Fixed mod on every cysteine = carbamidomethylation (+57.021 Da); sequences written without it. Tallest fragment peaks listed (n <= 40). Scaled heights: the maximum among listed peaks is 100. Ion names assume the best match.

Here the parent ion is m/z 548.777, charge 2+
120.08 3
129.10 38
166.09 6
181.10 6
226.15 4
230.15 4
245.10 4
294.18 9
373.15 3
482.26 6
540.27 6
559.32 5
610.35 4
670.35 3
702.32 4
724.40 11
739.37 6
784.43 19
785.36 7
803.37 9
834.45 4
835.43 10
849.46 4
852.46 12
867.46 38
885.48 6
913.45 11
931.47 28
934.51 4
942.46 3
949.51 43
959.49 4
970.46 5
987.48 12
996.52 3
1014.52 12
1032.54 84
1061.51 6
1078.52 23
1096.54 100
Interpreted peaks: 120.08 Imm-F, 166.09 y1+, 181.10 b2-CH4SO+, 245.10 b2+, 294.18 y2+, 373.15 b3+, 482.26 y4+, 540.27 precursor-NH3++, 610.35 y5+, 702.32 b6+, 724.40 y6+, 739.37 b7-CH4SO+, 785.36 b7-H2O+, 803.37 b7+, 834.45 y7-H2O+, 835.43 y7-NH3+, 852.46 y7+, 867.46 b8-CH4SO+, 913.45 b8-H2O+, 931.47 b8+, 949.51 y8+, 1096.54 precursor+
First choice: M(ox)PQNKSTKF
Confidence in the match: 0.99
PTMs: oxidation on M1 | Chemical formula: C47H77N13O15S | Theoretical neutral mass: 1095.5383 Da | Backbone bonds with an ion: 8 of 8 | Neutral mass: 1095.539 Da | Stretches of unproven order: none

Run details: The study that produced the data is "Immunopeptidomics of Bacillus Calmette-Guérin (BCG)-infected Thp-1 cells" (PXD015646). These are peptides measured without any protease digest. The instrument was Orbitrap Fusion Lumos.